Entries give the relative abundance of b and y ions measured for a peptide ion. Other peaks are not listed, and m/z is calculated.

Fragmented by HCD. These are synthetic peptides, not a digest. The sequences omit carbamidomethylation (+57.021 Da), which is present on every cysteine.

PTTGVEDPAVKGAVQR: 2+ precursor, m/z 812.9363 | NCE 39
175.119 110 y(1)+
199.108 70 b(2)+
300.155 20 b(3)+
303.178 30 y(2)+
357.177 80 b(4)+
402.246 20 y(3)+
456.245 20 b(5)+
463.283 80 y(9)++
530.305 120 y(5)+
658.399 140 y(6)+
700.315 30 b(7)+
713.886 20 y(14)++
757.468 50 y(7)+
828.505 40 y(8)+
925.558 999 y(9)+
1040.585 100 y(10)+
1169.627 90 y(11)+
1268.696 20 y(12)+
1325.717 40 y(13)+
1426.765 50 y(14)+

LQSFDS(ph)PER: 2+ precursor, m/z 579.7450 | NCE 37
175.119 649 y(1)+
242.150 460 b(2)+
304.162 70 y(2)+
329.182 100 b(3)+
401.214 999 y(3)+
683.240 90 y(5)+
830.308 70 y(6)+
917.340 320 y(7)+

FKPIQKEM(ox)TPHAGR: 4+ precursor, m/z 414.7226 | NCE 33
175.119 130 y(1)+
220.622 100 y(4)++
232.140 160 y(2)+
269.148 350 y(5)++
276.171 150 b(2)+
303.178 480 y(3)+
319.672 40 y(6)++
348.175 30 y(9)+++
390.861 30 y(10)+++
393.190 60 y(7)++
428.556 120 y(11)+++
440.236 370 y(4)+
457.711 80 y(8)++
460.907 669 y(12)+++
503.605 80 y(13)+++
521.759 539 y(9)++
537.289 999 y(5)+
585.788 250 y(10)++
638.337 200 y(6)+
642.330 160 y(11)++
677.353 10 b(11)++
690.856 50 y(12)++
785.372 100 y(7)+
914.415 170 y(8)+
1042.510 60 y(9)+

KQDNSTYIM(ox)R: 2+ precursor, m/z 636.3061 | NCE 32
175.119 222 y(1)+
257.161 174 b(2)+
322.154 143 y(2)+
372.188 254 b(3)+
435.238 206 y(3)+
572.259 63 y(9)++
598.302 174 y(4)+
699.349 254 y(5)+
786.381 190 y(6)+
900.424 381 y(7)+
950.458 174 b(8)+
1015.451 999 y(8)+
1143.510 571 y(9)+

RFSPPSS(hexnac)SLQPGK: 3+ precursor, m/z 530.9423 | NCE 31
147.113 70 y(1)+
204.134 80 y(2)+
244.634 10 b(4)++
301.187 999 y(3)+
336.677 10 b(6)++
391.209 100 b(3)+
429.246 30 y(4)+
542.330 20 y(5)+
629.362 20 y(6)+
672.346 30 b(6)+

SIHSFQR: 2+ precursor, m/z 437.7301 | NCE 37
175.119 270 y(1)+
201.123 30 b(2)+
303.178 50 y(2)+
337.672 320 y(5)++
338.182 120 b(3)+
450.246 190 y(3)+
537.278 999 y(4)+
674.337 410 y(5)+

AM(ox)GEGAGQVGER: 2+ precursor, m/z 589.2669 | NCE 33
175.119 60 y(1)+
219.080 270 b(2)+
276.101 100 b(3)+
304.162 20 y(2)+
361.183 190 y(3)+
405.144 50 b(4)+
460.251 110 y(4)+
462.165 20 b(5)+
533.202 10 b(6)+
553.748 40 y(11)++
588.310 50 y(5)+
645.331 340 y(6)+
716.369 110 y(7)+
773.390 559 y(8)+
902.433 110 y(9)+
959.454 999 y(10)+

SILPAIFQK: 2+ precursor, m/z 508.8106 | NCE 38
147.113 130 y(1)+
201.123 999 b(2)+
275.171 190 y(2)+
314.207 40 b(3)+
352.211 400 y(6)++
422.240 559 y(3)+
535.324 280 y(4)+
606.361 280 y(5)+
703.414 839 y(6)+
816.498 180 y(7)+

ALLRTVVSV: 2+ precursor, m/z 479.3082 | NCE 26
118.086 250 y(1)+
185.128 90 b(2)+
205.118 999 y(2)+
304.187 50 y(3)+
327.719 60 b(6)++
377.253 20 b(7)++
420.769 50 b(8)++
454.314 40 b(4)+
555.361 30 b(5)+
654.430 370 b(6)+
660.404 40 y(6)+
753.498 969 b(7)+
773.488 190 y(7)+
840.530 290 b(8)+